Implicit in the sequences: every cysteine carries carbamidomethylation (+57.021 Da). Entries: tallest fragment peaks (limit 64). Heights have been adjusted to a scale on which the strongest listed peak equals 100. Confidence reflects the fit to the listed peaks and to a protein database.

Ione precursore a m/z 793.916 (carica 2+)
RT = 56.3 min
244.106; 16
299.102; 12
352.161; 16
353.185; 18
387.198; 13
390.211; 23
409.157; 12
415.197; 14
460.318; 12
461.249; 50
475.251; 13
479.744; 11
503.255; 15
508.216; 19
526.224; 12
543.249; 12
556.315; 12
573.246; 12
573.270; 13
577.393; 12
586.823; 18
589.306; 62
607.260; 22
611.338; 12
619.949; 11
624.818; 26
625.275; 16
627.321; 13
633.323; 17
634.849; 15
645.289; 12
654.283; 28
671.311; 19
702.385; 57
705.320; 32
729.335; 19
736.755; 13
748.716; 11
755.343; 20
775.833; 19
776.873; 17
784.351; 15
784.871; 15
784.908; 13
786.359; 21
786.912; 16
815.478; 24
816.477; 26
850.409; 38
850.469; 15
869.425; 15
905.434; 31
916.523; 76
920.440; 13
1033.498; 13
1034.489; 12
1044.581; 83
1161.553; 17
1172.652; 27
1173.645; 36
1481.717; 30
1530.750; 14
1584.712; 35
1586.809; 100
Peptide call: GNGSVQQTILQASQR
P(correct): 99%
Molecular formula: C64H111N23O24
Monoisotopic mass: 1585.8172 Da
Share of listed intensity explained: 39%
Cleavages seen: 8 of 14
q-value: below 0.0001
Organism: Schizosaccharomyces pombe
Residues whose order the peaks leave open: G1-V5, S13-R15
Ions assigned:
244.106; 16 [?]
299.102; 12 [b4-17]
352.161; 16 [?]
353.185; 18 [?]
387.198; 13 [a5]
390.211; 23 [y3]
409.157; 12 [?]
415.197; 14 [b5]
460.318; 12 [?]
461.249; 50 [y4]
475.251; 13 [?]
479.744; 11 [?]
503.255; 15 [?]
508.216; 19 [?]
526.224; 12 [b6-17]
543.249; 12 [b6]
556.315; 12 [?]
573.246; 12 [?]
573.270; 13 [?]
577.393; 12 [?]
586.823; 18 [y10^2]
589.306; 62 [y5]
607.260; 22 [?]
611.338; 12 [?]
619.949; 11 [?]
624.818; 26 [?]
625.275; 16 [?]
627.321; 13 [?]
633.323; 17 [?]
634.849; 15 [?]
645.289; 12 [?]
654.283; 28 [b7-17]
671.311; 19 [b7]
702.385; 57 [y6]
705.320; 32 [?]
729.335; 19 [?]
736.755; 13 [?]
748.716; 11 [?]
755.343; 20 [b8-17]
775.833; 19 [?]
776.873; 17 [?]
784.351; 15 [?]
784.871; 15 [?]
784.908; 13 [p-18^2]
786.359; 21 [?]
786.912; 16 [?]
815.478; 24 [y7]
816.477; 26 [?]
850.409; 38 [?]
850.469; 15 [?]
869.425; 15 [?]
905.434; 31 [?]
916.523; 76 [y8]
920.440; 13 [?]
1033.498; 13 [?]
1034.489; 12 [?]
1044.581; 83 [y9]
1161.553; 17 [?]
1172.652; 27 [y10]
1173.645; 36 [?]
1481.717; 30 [?]
1530.750; 14 [?]
1584.712; 35 [?]
1586.809; 100 [?]

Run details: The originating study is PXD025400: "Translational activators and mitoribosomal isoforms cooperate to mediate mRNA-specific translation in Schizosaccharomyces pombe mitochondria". The sample material stems from Schizosaccharomyces pombe 927. Conditions of this sample: material: mitochondria; extract: anti-cMyc immunoprecipitate. Proteolysis: trypsin. The mass spectrometer was timsTOF Pro.